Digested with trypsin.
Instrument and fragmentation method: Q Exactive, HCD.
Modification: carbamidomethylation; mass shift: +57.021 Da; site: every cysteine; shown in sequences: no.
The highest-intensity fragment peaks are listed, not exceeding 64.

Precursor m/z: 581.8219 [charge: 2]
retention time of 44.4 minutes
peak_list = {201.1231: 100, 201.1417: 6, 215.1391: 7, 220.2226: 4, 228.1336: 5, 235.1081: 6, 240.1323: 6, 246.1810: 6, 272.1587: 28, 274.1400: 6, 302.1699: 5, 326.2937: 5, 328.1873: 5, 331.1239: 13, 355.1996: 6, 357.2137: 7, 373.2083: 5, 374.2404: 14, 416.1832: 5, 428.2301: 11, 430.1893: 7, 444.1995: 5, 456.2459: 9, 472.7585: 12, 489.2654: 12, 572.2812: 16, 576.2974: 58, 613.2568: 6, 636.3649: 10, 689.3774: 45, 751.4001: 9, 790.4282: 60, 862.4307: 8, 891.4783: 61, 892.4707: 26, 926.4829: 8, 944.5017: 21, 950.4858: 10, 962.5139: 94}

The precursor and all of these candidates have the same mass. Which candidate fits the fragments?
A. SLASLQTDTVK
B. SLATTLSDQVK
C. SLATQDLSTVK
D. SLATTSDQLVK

SLATTLSDQVK, candidate B.

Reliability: 99%
Marked peaks: b2 = 201.1231, internal TL = 215.1391, internal QV = 228.1336, y2 = 246.1810, b3 = 272.1587, internal ATT = 274.1400, internal TLS = 302.1699, internal SDQ = 331.1239, b4-H2O = 355.1996, y3-NH3 = 357.2137, b4 = 373.2083, y3 = 374.2404, internal SDQV = 430.1893, b5-H2O = 456.2459, y9-H2O(2+) = 472.7585, y4 = 489.2654, y5 = 576.2974, y6 = 689.3774, y7 = 790.4282, y8 = 891.4783, y9-H2O = 944.5017, y9 = 962.5139